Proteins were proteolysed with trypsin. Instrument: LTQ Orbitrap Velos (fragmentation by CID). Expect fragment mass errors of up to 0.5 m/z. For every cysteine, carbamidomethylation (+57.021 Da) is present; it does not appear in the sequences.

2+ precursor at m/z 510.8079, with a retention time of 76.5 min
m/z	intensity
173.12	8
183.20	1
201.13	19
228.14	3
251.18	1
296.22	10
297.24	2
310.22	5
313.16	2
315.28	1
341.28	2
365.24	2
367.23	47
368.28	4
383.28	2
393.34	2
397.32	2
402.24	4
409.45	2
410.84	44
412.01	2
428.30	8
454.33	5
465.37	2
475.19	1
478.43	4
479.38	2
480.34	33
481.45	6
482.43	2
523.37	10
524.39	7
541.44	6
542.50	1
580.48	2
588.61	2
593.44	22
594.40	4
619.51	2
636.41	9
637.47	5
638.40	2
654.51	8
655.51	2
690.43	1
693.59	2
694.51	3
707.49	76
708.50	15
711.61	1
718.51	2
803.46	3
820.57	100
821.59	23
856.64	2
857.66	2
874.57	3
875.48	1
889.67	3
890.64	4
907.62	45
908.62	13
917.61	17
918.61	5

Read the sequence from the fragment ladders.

The uncharged mass of the precursor at m/z 510.8079 (2+) is 1019.601 Da.

y ions read from the C-terminal end; the starting point is water plus a proton (19.018):
y2 310.22: +291.20 = a gap (could be C(+57.02) + M, or K/Q + Y, in either order)
y3 367.23: +57.01 = G
y4 480.34: +113.11 = L/I
y5 593.44: +113.10 = L/I
y6 707.49: +114.05 = N
y7 820.57: +113.08 = L/I
y8 907.62: +87.05 = S
Subtract the last y ion from the whole peptide (MH+): 112.99 = L/I

Take a proton (1.007) as the start and read the b series from the N-terminus:
b2 201.13: +200.12 = a gap (could be A + E, or L/I + S, or T + V, in either order)
b4 428.30: +227.17 = a gap (could be A + R, or K/Q + V, or L/I + N, in either order)
b5 541.44: +113.14 = L/I
b6 654.51: +113.07 = L/I
b8 874.57: +220.06 = a gap (could be G + Y, in either order)
Mass difference, last b ion to MH+ minus H2O: 128.03 = K/Q

Given the precursor mass, the b ion at 874.57 and the y ion at 310.22 break bonds that are 163.17 apart: Y

The peptide comes out as LSINLIGYK, calculated mass 1019.602 Da. These steps cannot tell L from I or K from Q.

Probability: 99%
Fragment matches: 173.12 = a2 | 201.13 = b2 | 296.22 = b3-H2O | 310.22 = y2 | 367.23 = y3 | 368.28 = y3 iso1 | 410.84 = y7++ | 428.30 = b4 | 454.33 = y8++ | 480.34 = y4 | 481.45 = y4 iso1 | 523.37 = b5-H2O | 541.44 = b5 | 542.50 = b5 iso1 | 593.44 = y5 | 594.40 = y5 iso1 | 636.41 = b6-H2O | 654.51 = b6 | 655.51 = b6 iso1 | 694.51 = b7-NH3 | 707.49 = y6 | 708.50 = y6 iso1 | 803.46 = y7-NH3 | 820.57 = y7 | 821.59 = y7 iso1 | 856.64 = b8-H2O | 874.57 = b8 | 875.48 = b8 iso1 | 889.67 = y8-H2O | 890.64 = y8-NH3 | 907.62 = y8 | 908.62 = y8 iso1